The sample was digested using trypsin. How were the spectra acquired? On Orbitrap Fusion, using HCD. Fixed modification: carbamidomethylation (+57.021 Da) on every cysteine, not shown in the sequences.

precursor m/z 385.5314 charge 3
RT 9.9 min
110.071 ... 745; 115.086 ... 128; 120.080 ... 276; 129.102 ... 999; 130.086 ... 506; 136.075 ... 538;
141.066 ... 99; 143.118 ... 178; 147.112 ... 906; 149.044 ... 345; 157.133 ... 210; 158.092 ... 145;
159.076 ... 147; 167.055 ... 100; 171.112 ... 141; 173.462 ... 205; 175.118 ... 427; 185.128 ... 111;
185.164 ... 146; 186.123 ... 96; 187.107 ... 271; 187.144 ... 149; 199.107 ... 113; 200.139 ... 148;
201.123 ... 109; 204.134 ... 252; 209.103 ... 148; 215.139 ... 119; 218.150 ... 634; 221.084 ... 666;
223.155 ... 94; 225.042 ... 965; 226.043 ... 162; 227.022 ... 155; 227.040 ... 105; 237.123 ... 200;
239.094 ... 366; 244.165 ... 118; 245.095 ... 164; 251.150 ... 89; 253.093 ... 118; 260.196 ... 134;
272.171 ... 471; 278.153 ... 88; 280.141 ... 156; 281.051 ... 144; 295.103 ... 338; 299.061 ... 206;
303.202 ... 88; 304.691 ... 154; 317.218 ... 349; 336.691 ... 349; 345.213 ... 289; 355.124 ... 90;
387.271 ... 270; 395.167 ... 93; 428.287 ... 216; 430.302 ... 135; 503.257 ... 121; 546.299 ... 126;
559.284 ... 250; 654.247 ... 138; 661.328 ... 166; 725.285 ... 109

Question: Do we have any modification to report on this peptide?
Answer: No, none.

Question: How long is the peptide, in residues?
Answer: The peptide has 12 residues.

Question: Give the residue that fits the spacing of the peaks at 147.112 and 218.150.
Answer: The distance between the peaks is 71.038, which fits the residue mass of alanine (A), 71.037.

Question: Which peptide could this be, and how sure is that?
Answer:
  AAHDSGDALVAK (confidence 0.99)

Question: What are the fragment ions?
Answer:
mz,ion
147.112,y1
218.150,y2
317.218,y3
430.302,y4
280.141,b3
395.167,b4
654.247,b7
725.285,b8
129.102,y1-H2O
130.086,y1-NH3
200.139,y2-H2O
201.123,y2-NH3
115.086,a2
110.071,imm H

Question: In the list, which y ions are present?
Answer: y1, y2, y3 and y4.

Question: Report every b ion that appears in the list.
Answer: b3, b4, b7 and b8.